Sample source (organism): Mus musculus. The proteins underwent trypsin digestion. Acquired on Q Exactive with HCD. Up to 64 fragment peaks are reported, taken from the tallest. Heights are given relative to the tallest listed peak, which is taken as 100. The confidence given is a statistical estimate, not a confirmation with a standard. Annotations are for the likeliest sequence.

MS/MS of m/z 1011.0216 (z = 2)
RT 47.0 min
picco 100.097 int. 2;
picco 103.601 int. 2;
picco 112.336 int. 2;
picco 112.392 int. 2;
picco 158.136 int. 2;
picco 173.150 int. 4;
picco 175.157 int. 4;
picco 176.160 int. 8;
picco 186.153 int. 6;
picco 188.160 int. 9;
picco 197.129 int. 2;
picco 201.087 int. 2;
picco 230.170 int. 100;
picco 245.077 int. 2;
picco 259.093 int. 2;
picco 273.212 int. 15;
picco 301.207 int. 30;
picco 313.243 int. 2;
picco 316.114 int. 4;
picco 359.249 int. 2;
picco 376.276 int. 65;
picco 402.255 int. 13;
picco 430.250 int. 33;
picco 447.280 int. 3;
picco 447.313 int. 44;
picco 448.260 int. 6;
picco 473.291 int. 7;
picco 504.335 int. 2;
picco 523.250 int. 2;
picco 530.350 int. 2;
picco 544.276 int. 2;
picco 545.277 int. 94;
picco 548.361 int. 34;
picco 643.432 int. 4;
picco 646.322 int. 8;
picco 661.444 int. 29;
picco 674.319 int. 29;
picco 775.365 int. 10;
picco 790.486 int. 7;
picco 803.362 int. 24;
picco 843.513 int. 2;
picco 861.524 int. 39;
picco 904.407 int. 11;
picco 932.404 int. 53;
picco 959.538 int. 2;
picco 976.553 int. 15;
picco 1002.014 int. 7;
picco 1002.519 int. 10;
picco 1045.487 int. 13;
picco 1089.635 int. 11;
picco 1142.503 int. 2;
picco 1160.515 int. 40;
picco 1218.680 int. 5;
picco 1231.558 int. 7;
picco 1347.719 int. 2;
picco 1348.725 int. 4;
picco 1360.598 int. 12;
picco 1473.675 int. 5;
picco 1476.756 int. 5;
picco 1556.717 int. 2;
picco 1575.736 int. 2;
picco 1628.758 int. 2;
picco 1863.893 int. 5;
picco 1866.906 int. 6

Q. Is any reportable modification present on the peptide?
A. Yes - a TMT 6/10/11-plex tag on the N-terminus, deamidation on N8 and a TMT 6/10/11-plex tag on K14.

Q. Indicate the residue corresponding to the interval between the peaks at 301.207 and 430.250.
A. The interval measures 129.043 and matches glutamate (E), residue mass 129.043.

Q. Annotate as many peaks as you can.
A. 376.28 [y1 +K[+229.1629]], 447.31 [y2 +A], 548.36 [y3 +T], 661.44 [y4 +L], 790.49 [y5 +E], 861.52 [y6 +A], 976.55 [y7 +N[+0.9840]], 1089.64 [y8 +I], 1218.68 [y9 +E], 1347.72 [y10 +E], 1476.76 [y11 +E], 301.21 [b1 +[+229.1629]-A], 430.25 [b2 +E], 545.28 [b3 +D], 674.32 [b4 +E], 803.36 [b5 +E], 932.40 [b6 +E], 1045.49 [b7 +I], 1160.52 [b8 +N[+0.9840]], 1231.56 [b9 +A], 1360.60 [b10 +E], 1473.68 [b11 +L], 359.25 [y1-NH3], 530.35 [y3-H2O], 643.43 [y4-H2O], 843.51 [y6-H2O], 1142.50 [b8-H2O], 1556.72 [b12-H2O], 273.21 [a1], 402.26 [a2], 646.32 [a4], 775.37 [a5], 904.41 [a6], 1002.01 [parent-H2O^2], 201.09 [internal-AE], 245.08 [internal-ED], 259.09 [internal-EE], 316.11 [internal-N[+0.9840]AE], 230.17 [cleaved tag], 1002.52 [parent-H2O^2+i]

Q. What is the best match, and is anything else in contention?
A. [+229.1629]-AEDEEEIN[+0.9840]AELTAK[+229.1629] - 0.99

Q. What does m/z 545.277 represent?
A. m/z 545.277 corresponds to b3, i.e. the first 3 residues (AED), charge 1+.

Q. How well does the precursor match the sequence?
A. Calculation gives m/z 1011.0200, hence an error of +1.6 ppm.

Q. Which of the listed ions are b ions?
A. b1, b2, b3, b4, b5, b6, b7, b8, b9, b10 and b11.